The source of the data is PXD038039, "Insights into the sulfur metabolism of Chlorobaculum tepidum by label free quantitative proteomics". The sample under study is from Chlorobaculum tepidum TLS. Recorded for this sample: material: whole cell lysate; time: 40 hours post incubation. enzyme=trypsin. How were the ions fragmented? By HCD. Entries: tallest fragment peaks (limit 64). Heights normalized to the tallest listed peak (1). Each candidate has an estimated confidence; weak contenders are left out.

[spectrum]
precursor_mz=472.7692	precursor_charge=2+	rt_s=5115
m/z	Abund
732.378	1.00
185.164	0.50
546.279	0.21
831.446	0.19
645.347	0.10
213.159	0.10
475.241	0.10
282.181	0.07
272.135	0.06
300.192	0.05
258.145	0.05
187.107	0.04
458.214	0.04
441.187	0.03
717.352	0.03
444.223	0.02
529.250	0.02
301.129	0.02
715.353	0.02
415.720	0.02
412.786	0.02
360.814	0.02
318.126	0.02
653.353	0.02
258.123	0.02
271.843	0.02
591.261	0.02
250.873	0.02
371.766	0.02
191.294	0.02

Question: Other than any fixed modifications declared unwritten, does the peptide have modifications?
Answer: No.

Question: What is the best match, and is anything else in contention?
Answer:
1) IVSVAWNR: 0.99

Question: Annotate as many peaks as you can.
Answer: 732.378 = y6, 185.164 = a2, 546.279 = y4, 831.446 = y7, 645.347 = y5, 213.159 = b2, 475.241 = y3, 282.181 = b3-H2O, 272.135 = y2-NH3, 300.192 = b3, 258.145 = SVA internal, 187.107 = VS internal, 458.214 = y3-NH3, 444.223 = SVAW internal, 529.250 = y4-NH3, 301.129 = WN internal, 715.353 = y6-NH3, 258.123 = AW internal

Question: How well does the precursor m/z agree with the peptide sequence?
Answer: Calculated m/z 472.7693 implies an error of -0.1 ppm.